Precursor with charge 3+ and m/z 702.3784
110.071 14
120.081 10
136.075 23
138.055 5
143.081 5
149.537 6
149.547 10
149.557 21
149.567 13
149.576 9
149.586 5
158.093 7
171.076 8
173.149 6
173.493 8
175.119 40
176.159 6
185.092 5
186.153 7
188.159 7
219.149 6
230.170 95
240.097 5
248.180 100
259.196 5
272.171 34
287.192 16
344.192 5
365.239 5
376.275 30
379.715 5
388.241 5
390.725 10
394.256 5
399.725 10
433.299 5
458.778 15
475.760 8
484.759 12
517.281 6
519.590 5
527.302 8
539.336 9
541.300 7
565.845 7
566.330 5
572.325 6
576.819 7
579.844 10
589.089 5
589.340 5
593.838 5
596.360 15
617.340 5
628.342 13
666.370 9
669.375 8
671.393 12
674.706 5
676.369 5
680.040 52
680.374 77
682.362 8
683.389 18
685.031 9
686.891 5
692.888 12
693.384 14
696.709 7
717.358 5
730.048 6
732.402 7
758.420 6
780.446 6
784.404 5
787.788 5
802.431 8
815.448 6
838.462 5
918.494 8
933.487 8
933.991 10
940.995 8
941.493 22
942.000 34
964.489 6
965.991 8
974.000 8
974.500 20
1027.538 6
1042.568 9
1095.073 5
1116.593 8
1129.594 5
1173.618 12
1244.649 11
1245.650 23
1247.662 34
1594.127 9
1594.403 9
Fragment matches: {"y1": 175.119, "y7": 717.358, "b3^2": 394.256, "b4^2": 458.778, "b6^2": 579.844, "b10^2": 802.431, "y1-NH3": 158.093, "precursor-NH3^3": 696.709, "whole tag": 230.170}
ID: [TMT6plex]-AK[TMT6plex]EELEETSQAQGAR
How sure: good
Formula: C82[13C]8H151N23[15N]2O32
Precursor error: -1.5 ppm
Bonds covered: 6 of 14
Neutral mass: 2104.113 Da
Order taken from the database: A1-E3, L5-E6, E7-T8, S9-Q10, A11-A14
Probable co-eluting peptide: [TMT6plex]-GPTSVSGQVSVR [z=2] - b4 572.325, b5 671.393, y7 732.402, b6 758.420, b7 815.448, y9 918.494, b9 1042.568, y11 1116.593

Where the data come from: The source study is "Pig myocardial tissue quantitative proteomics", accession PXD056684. Taxonomy: Sus scrofa domesticus. The study asks how low cumulative doses of doxorubicin affect the myocardium of pigs with pre-existing left ventricular pressure overload from aortic banding. Sixteen pigs were split into control, doxorubicin, banding and banding plus doxorubicin groups, and the heart tissue was analysed by TMT10plex quantitative proteomics, with groups mixed within each multiplex run. Recorded for this sample: strain: Large White; material: myocardial tissue. Enzyme used for proteolysis: trypsin. Spectra were acquired by HCD fragmentation; the instrument was Orbitrap Fusion.